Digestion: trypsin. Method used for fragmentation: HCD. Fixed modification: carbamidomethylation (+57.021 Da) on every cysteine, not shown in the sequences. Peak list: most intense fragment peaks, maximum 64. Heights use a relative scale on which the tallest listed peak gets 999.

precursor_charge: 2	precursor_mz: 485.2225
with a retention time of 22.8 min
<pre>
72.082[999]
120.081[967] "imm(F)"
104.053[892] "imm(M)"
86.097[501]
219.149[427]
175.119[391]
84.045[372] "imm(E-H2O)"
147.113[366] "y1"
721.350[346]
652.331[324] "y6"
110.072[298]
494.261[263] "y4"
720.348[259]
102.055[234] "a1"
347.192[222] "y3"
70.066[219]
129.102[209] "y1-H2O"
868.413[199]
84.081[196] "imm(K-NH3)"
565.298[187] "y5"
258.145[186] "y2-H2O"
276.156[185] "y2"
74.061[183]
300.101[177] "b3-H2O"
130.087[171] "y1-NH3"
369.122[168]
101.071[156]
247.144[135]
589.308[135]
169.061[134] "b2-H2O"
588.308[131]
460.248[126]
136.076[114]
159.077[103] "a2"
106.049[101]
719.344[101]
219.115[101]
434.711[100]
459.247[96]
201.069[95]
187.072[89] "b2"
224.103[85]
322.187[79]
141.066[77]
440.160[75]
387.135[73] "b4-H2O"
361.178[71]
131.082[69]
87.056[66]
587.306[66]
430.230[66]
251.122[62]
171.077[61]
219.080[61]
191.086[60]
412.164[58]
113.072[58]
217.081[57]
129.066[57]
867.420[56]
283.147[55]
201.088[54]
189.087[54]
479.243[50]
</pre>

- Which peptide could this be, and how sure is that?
  * EGMSAFAEK [99%]

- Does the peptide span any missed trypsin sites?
  None were missed.